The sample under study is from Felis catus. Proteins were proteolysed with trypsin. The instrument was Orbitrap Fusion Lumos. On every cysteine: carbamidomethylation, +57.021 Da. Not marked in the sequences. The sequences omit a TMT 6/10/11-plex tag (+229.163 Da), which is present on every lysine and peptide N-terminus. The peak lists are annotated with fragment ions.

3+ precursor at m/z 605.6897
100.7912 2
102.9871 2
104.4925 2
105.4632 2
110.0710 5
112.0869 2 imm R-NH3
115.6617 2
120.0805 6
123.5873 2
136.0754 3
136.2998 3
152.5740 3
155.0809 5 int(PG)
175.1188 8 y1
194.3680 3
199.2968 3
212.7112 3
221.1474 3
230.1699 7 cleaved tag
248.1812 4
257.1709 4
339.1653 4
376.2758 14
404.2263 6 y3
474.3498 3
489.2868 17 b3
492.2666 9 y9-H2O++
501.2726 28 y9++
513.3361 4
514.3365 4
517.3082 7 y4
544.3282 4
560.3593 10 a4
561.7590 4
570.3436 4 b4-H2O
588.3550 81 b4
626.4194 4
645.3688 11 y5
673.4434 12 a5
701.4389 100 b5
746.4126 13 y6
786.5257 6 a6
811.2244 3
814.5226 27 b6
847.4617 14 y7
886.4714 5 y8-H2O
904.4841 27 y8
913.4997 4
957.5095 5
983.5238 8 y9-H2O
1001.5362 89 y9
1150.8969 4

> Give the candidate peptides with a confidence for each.
TGTVLIPGTTQLTQR, very strong

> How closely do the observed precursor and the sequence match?
The calculated m/z is 605.6894, so the error is +0.5 ppm.

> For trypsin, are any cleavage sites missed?
No missed cleavages.

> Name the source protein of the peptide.
medium-chain acyl-CoA ligase (ACSM3, A0ABI7Z2V9), residues 143 to 157.

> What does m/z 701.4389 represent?
The peak at m/z 701.4389 comes from b5, that is, the first 5 residues (TGTVL), charge 1+.